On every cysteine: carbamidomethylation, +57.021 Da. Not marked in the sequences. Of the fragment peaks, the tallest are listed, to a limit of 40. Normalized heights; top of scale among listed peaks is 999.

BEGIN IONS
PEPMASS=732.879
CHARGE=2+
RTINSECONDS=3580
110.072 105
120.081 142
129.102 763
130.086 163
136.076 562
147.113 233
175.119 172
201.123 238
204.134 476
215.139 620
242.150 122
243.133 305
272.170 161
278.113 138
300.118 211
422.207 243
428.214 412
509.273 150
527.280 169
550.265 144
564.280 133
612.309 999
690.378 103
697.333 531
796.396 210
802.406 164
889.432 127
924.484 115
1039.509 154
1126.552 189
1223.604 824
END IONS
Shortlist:
* GAIPSDKVFQSMGK (0.99)
PTMs: none | Theoretical neutral mass: 1463.7442 Da | Bonds covered: 10 of 13 | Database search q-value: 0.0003 | Order not shown by the fragments: G1-I3, S11-M12
Ions assigned: imm(F) at 120.081 | y1-H2O at 129.102 | y1-NH3 at 130.086 | y1 at 147.113 | y2 at 204.134 | b3 at 242.150 | internal-PSD at 300.118 | y4 at 422.207 | internal-PSDK at 428.214 | internal-PSDKV at 527.280 | y5 at 550.265 | y11++ at 612.309 | y6 at 697.333 | y7 at 796.396 | y8 at 924.484 | y9 at 1039.509 | y10 at 1126.552 | y11 at 1223.604

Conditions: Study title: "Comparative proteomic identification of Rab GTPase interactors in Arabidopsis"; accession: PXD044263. Taxonomy: Arabidopsis thaliana. Recorded for this sample: strain: Col-0; material: roots; treatment: naphthyl acetic acid; dose: 5 µM; time: 3 days after treatment (17 days growth); medium: 0.3x Murashige and Skoog, 1% sucrose, liquid; extract: anti-GFP co-immunoprecipitation of crosslinked microsomes. The sample was digested using trypsin. The experiment used Q Exactive as its mass spectrometer.